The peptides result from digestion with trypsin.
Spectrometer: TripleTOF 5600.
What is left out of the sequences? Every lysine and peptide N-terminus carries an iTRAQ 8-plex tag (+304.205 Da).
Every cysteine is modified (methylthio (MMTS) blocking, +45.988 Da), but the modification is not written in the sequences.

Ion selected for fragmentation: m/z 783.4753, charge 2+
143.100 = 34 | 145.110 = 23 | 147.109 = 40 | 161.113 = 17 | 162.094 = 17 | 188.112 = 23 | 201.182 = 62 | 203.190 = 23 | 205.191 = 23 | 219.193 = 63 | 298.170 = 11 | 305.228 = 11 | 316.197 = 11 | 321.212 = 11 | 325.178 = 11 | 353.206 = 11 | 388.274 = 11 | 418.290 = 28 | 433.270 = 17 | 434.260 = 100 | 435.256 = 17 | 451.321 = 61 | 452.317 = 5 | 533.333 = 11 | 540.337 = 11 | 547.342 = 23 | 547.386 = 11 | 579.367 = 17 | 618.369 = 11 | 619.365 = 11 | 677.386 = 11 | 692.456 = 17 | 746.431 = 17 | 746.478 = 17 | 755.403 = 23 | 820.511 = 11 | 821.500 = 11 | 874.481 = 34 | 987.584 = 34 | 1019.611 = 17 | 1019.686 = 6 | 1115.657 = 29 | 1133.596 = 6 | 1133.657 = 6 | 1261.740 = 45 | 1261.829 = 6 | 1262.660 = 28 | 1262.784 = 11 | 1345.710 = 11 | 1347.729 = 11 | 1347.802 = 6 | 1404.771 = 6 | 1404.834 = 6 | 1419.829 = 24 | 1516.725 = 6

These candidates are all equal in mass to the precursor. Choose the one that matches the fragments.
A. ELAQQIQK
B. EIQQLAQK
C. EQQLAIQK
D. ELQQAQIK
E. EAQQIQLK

ELAQQIQK, choice A. For the b and y ions, the match counts are 12 for A, 7 for B, 7 for C, 7 for D and 5 for E.

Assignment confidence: confident, 99%
Peaks accounted for: 434.260 is b1+, 451.321 is y1+, 547.342 is b2+, 579.367 is y2+, 618.369 is b3+, 692.456 is y3+, 746.431 is b4+, 820.511 is y4+, 874.481 is b5+, 987.584 is b6+, 1019.611 is y6+, 1115.657 is b7+